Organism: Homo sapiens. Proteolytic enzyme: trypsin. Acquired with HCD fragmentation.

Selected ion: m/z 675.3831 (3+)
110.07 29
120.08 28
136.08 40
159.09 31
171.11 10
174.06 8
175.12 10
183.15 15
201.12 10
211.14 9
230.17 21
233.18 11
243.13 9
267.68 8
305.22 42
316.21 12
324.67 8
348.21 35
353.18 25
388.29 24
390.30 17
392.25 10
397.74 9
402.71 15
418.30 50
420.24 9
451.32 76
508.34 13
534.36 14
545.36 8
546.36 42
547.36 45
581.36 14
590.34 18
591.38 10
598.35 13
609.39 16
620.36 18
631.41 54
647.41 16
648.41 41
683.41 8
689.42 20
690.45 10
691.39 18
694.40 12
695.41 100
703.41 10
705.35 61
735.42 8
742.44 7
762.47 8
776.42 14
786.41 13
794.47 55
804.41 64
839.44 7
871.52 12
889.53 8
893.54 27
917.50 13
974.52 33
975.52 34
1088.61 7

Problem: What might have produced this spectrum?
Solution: [TMTpro]-DNNGVIGLLEPM[Oxidation]K[TMTpro]
Posterior probability: 99%

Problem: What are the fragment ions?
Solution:
y1+	451.32
y2+	598.35
y3+	695.41
y3++	348.21
b1+	420.24
b4+	705.35
b5+	804.41
b6+	917.50
b7+	974.52
y2-CH4SO+	534.36
y3-CH4SO+	631.41
y3-CH4SO++	316.21
b5-H2O+	786.41
a1+	392.25
a5+	776.42
tag ion	305.22
b7+ isotope	975.52

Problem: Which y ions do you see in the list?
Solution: y1, y2 and y3.

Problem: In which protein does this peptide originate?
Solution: Regulator of chromosome condensation (RCC1, P18754), residues 148 to 160.

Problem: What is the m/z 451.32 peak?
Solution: The peak at m/z 451.32 comes from y1+, that is, the last residue (K), charge 1+.

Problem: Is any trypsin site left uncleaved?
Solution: There are none.